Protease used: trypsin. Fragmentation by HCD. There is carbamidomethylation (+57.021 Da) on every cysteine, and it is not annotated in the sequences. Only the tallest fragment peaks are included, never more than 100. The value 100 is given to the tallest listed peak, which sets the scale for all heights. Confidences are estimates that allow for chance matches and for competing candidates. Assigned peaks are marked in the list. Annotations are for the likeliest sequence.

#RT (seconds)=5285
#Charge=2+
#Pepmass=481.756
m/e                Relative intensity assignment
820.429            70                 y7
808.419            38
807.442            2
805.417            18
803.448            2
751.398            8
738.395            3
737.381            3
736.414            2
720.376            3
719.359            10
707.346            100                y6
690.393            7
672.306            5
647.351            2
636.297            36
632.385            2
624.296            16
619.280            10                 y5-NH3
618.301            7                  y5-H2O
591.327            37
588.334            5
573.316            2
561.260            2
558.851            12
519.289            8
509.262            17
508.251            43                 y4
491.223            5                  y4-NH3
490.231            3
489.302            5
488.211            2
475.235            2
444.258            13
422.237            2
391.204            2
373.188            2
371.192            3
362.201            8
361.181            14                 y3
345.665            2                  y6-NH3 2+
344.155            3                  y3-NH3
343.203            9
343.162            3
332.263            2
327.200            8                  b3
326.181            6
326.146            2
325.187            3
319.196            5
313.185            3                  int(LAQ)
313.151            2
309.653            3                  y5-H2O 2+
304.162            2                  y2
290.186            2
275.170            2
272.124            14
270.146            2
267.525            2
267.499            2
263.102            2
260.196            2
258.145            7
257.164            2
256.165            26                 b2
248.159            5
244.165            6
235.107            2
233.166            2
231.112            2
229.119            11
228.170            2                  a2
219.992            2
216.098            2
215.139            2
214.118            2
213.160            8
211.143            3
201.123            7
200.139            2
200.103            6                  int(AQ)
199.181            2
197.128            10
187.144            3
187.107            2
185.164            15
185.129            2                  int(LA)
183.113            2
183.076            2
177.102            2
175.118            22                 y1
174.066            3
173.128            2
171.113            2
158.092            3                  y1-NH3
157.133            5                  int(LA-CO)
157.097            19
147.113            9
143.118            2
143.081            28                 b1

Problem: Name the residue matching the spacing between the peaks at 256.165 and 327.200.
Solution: The difference is 71.035, which corresponds to alanine (A), residue mass 71.037.

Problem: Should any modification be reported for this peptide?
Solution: Yes, the following: carbamylation on the N-terminus.

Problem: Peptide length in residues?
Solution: 8 residues in total.

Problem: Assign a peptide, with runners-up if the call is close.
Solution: (carb)-VLAQFGER
Certainty: 99%
Not ruled out: none

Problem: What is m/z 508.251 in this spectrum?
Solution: That's y4 at m/z 508.251, in other words the last 4 residues (FGER), charge 1+.